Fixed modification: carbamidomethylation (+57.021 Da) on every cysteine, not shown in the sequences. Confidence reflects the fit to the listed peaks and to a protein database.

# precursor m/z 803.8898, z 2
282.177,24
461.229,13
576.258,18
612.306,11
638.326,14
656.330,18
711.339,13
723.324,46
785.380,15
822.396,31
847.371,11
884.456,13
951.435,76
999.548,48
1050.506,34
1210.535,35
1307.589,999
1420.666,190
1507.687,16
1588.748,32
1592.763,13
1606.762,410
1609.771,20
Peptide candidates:
1. VSLPCVEVFDAQDK: 99%
Elemental formula: C70H111N17O24S
Calculated monoisotopic mass: 1605.7709 Da
Error: -3.6 ppm
Intensity explained: 93%
Bonds covered: 10 of 13
Source protein: Transketolase (PDIGIT_LOCUS14142, A0A9W4XQW2)
Location: 585-598
Species: Periconia digitata
Observed mass: 1605.765 Da
Specificity: one end was not made by the enzyme
Stretches of unproven order: A11-K14
Peak assignments:
282.177,24 = b3-H2O
461.229,13 = y4
576.258,18 = y5
612.306,11 = none
638.326,14 = b6-H2O
656.330,18 = b6
711.339,13 = none
723.324,46 = y6
785.380,15 = b7
822.396,31 = y7
847.371,11 = none
884.456,13 = b8
951.435,76 = y8
999.548,48 = none
1050.506,34 = y9
1210.535,35 = y10
1307.589,999 = y11
1420.666,190 = y12
1507.687,16 = y13
1588.748,32 = none
1592.763,13 = none
1606.762,410 = precursor
1609.771,20 = none

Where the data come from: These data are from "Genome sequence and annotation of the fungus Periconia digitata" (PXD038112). Sample source (organism): Periconia digitata. Sample details: strain: Y3 (CNCM I-4278); material: mycelium. Proteins were proteolysed with trypsin. The mass spectrometer was timsTOF Pro.